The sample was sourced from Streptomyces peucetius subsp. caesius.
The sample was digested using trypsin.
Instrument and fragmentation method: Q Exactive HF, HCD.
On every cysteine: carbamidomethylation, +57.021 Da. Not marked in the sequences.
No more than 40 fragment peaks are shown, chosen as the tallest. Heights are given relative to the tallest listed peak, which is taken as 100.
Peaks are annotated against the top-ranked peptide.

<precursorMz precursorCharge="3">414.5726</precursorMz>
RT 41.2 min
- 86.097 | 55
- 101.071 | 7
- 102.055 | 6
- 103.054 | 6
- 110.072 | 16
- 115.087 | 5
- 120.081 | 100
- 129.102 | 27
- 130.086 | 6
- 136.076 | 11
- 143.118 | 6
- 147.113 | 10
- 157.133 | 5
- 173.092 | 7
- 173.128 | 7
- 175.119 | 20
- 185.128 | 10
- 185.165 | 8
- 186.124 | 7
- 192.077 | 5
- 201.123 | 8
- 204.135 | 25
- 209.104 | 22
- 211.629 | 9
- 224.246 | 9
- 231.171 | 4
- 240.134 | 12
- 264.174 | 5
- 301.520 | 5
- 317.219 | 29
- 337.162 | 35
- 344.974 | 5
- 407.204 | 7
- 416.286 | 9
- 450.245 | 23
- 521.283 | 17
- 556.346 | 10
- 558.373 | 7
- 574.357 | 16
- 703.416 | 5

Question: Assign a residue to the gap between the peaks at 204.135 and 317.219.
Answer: Spacing 113.084 -> leucine or isoleucine (L/I), residue mass 113.084.

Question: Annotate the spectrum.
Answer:
86.10,imm. L/I
101.07,imm. Q
110.07,imm. H
120.08,imm. F
129.10,y1-H2O
130.09,y1-NH3
147.11,y1
157.13,int. LA-CO
173.13,int. TV-CO
185.13,int. LA
186.12,y2-H2O
201.12,int. TV
204.14,y2
209.10,b2
317.22,y3
337.16,b3
416.29,y4
450.25,b4
521.28,b5
556.35,y6-H2O
574.36,y6
703.42,y7-H2O

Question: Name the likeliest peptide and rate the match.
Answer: AHQLAFGTVLGK
Conf.: high
Competing matches: none close

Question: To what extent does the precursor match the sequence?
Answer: Calc. m/z 414.5715, error +2.5 ppm.

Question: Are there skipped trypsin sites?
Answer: Missed sites: 0.

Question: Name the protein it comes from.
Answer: Arginine--tRNA ligase (argS, A0ABY6ID67), residues 388 to 399.

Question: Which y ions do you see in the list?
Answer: y1, y2, y3, y4 and y6.